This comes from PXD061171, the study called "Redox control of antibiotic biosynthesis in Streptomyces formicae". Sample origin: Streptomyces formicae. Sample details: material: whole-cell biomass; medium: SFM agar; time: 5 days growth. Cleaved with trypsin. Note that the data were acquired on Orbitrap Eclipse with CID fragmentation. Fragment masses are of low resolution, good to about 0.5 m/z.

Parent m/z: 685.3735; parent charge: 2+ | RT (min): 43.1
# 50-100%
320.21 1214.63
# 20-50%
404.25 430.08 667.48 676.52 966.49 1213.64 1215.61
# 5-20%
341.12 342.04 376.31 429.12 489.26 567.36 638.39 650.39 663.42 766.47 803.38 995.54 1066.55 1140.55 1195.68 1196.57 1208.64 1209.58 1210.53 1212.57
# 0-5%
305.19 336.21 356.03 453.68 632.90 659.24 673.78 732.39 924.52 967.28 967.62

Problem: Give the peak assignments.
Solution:
m/z 732.39: y7
m/z 803.38: y8 +A
m/z 966.49: y9 +Y
m/z 404.25: b1 +(tmtpro)-V
m/z 567.36: b2 +Y
m/z 638.39: b3 +A
m/z 766.47: b4 +Q
m/z 924.52: b6 +GT
m/z 995.54: b7 +A
m/z 1066.55: b8 +A
m/z 1195.68: b9 +E
m/z 429.12: y4-NH3
m/z 376.31: a1
m/z 676.52: precursor-H2O(2+)
m/z 1196.57: b9+i

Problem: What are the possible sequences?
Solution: (tmtpro)-VYAQGTAAER
ID confidence: confident
Also possible: none in contention

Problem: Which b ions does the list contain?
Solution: b1, b2, b3, b4, b6, b7, b8 and b9.